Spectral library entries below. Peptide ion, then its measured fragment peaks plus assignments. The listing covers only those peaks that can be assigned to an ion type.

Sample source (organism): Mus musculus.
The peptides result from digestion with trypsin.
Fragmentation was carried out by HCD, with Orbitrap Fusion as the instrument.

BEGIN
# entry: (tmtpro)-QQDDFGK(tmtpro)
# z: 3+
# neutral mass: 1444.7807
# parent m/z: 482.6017
ProductMz | Rel. Int. [%] | assignment
:-: | :-: | :-:
101.071 | 7 | imm(Q)
120.081 | 94 | imm(F)
305.216 | 41 | tag ion
405.281 | 10 | a1
433.275 | 67 | b1
451.321 | 34 | y1
508.344 | 100 | y2
561.333 | 10 | b2
655.412 | 15 | y3
659.336 | 5 | b3-NH3
676.359 | 11 | b3
770.440 | 5 | y4
774.361 | 5 | b4-NH3
791.388 | 51 | b4
END
P(correct): 0.99

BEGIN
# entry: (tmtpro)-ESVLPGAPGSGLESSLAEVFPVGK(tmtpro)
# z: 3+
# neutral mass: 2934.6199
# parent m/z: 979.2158
ProductMz | Rel. Int. [%] | assignment
:-: | :-: | :-:
120.081 | 3 | imm(F)
155.082 | 4 | int(PG)
201.087 | 6 | int(AE)
217.134 | 3 | int(FP-CO)
242.114 | 3 | int(PGS)
243.134 | 3 | int(LE)
245.129 | 3 | int(FP)
299.136 | 5 | int(PGSG)
305.216 | 3 | tag ion
352.736 | 7 | y4++
412.221 | 7 | int(PGSGL)
426.272 | 3 | y5++
434.259 | 9 | b1
451.322 | 15 | y1
508.344 | 36 | y2
521.292 | 11 | b2
541.263 | 18 | int(PGSGLE)
592.366 | 4 | a3
607.412 | 10 | y3
620.360 | 38 | b3
704.466 | 81 | y4
715.435 | 3 | b4-H2O
733.444 | 100 | b4
851.534 | 38 | y5
887.521 | 10 | b6
930.563 | 7 | a7
950.603 | 9 | y6
958.556 | 76 | b7
1079.645 | 7 | y7
1150.677 | 4 | y8
1199.668 | 3 | b10
END
P(correct): 0.99

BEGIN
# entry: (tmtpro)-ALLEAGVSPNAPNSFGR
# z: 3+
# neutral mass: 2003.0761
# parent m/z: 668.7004
ProductMz | Rel. Int. [%] | assignment
:-: | :-: | :-:
102.055 | 11 | imm(E)
157.097 | 13 | int(GV)
175.119 | 5 | y1
185.092 | 17 | int(SP)
187.108 | 6 | int(VS)
212.103 | 27 | int(PN)
244.129 | 8 | int(GVS)
283.141 | 12 | int(PNA)
299.135 | 7 | int(SPN)
305.216 | 7 | tag ion
348.258 | 5 | a1
376.253 | 27 | b1
466.242 | 8 | y4
480.239 | 10 | y9++
489.337 | 54 | b2
563.259 | 5 | y5-NH3
574.428 | 5 | a3
580.286 | 5 | y5
602.422 | 53 | b3
660.312 | 8 | y6-NH3
677.338 | 67 | y6
703.470 | 7 | a4
731.465 | 65 | b4
748.375 | 23 | y7
802.502 | 26 | b5
845.393 | 7 | y8-NH3
859.524 | 77 | b6
862.419 | 24 | y8
930.596 | 5 | a7
942.448 | 8 | y9-NH3
958.592 | 10 | b7
959.472 | 100 | y9
1045.626 | 6 | b8
1046.504 | 48 | y10
1202.596 | 6 | y12
END
P(correct): 0.99

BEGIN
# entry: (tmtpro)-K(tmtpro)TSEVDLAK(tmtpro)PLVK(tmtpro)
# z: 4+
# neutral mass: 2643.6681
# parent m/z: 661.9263
ProductMz | Rel. Int. [%] | assignment
:-: | :-: | :-:
211.145 | 6 | int(PL)
305.216 | 17 | tag ion
369.264 | 7 | b1++
451.322 | 49 | y1
527.826 | 14 | b4++
550.392 | 17 | y2
577.362 | 6 | b5++
596.921 | 6 | y5++
629.061 | 37 | b9+++
632.439 | 8 | y6++
634.874 | 47 | b6++
657.425 | 5 | p-H2O++++
688.981 | 16 | y7++
691.417 | 17 | b7++
699.105 | 5 | b11+++
726.934 | 17 | b8++
732.126 | 6 | b12+++
746.496 | 6 | y8++
760.529 | 100 | y4
943.085 | 21 | b9++
1153.704 | 9 | b5
1268.738 | 9 | b6
1381.821 | 7 | b7
1452.857 | 9 | b8
END
P(correct): 0.99

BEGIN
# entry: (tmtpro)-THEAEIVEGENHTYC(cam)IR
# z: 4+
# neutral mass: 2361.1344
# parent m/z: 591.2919
ProductMz | Rel. Int. [%] | assignment
:-: | :-: | :-:
102.055 | 29 | imm(E)
110.071 | 95 | imm(H)
136.076 | 10 | imm(Y)
175.119 | 29 | y1
183.077 | 9 | int(EA-H2O)
201.087 | 22 | int(EA)
215.140 | 10 | int(EI-CO)
229.119 | 9 | int(VE)
243.135 | 13 | int(EI)
272.165 | 61 | b2++
305.215 | 13 | tag ion
336.687 | 100 | b3++
372.206 | 72 | b4++
406.264 | 57 | b1
416.201 | 16 | y6-H2O++
436.727 | 99 | b5++
448.236 | 11 | y3
484.263 | 9 | b6-H2O++
493.269 | 25 | b6++
515.329 | 9 | a2
543.323 | 39 | b2
566.257 | 10 | y9-H2O++
566.749 | 16 | y9-NH3++
611.298 | 32 | y4
630.776 | 14 | y10-H2O++
680.805 | 10 | y11-NH3++
689.317 | 27 | y11++
712.347 | 87 | y5
745.853 | 12 | y12++
849.402 | 16 | y6
872.441 | 11 | b5
963.452 | 10 | y7
1149.507 | 19 | y9
1278.555 | 28 | y10
END
P(correct): 0.99